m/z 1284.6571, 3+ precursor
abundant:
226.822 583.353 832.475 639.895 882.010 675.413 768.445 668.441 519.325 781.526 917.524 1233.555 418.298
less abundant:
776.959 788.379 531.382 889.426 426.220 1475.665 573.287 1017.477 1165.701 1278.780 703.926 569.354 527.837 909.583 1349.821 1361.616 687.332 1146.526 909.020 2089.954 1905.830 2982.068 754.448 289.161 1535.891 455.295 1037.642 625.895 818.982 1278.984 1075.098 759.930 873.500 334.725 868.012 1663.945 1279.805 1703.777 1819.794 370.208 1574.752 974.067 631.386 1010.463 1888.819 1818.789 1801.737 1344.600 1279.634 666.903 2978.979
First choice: (tmtpro)-ILHIQQQLAGEQVALSDEVNQSEQTTNFHNR
Probability: 0.99
Runners-up: n/a
Mods: a TMTpro tag on the N-terminus
Elemental formula: C158[13C]7H264N48[15N]2O56
Calculated mass: 3850.9523 Da
Mass error: -0.7 ppm
Observed mass: 3850.949 Da
Order not shown by the fragments: E18-V19, N30-R31
Fragment matches: y2+ = 289.161, y3+ = 426.220, y4+ = 573.287, y5+ = 687.332, y6+ = 788.379, y7+ = 889.426, y8+ = 1017.477, y9+ = 1146.526, y10+ = 1233.555, y11+ = 1361.616, y12+ = 1475.665, y14+ = 1703.777, y15+ = 1818.789, y16+ = 1905.830, y18+ = 2089.954, b1+ = 418.298, b2+ = 531.382, b3+ = 668.441, b3++ = 334.725, b4+ = 781.526, b5+ = 909.583, b5++ = 455.295, b6+ = 1037.642, b6++ = 519.325, b7+ = 1165.701, b7++ = 583.353, b8+ = 1278.780, b8++ = 639.895, b9+ = 1349.821, b9++ = 675.413, b10++ = 703.926, b11+ = 1535.891, b11++ = 768.445, b12+ = 1663.945, b12++ = 832.475, b13++ = 882.010, b14++ = 917.524, b15++ = 974.067, b17++ = 1075.098, y11-NH3+ = 1344.600, y16-NH3+ = 1888.819, b8-NH3++ = 631.386, b9-NH3++ = 666.903, b11-NH3++ = 759.930, b13-NH3++ = 873.500, b14-NH3++ = 909.020, p-NH3+++ = 1278.984, internal IQQ = 370.208, y15+ M+1 = 1819.794

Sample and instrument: Proteins were digested with trypsin. These spectra were measured on Orbitrap Fusion Lumos.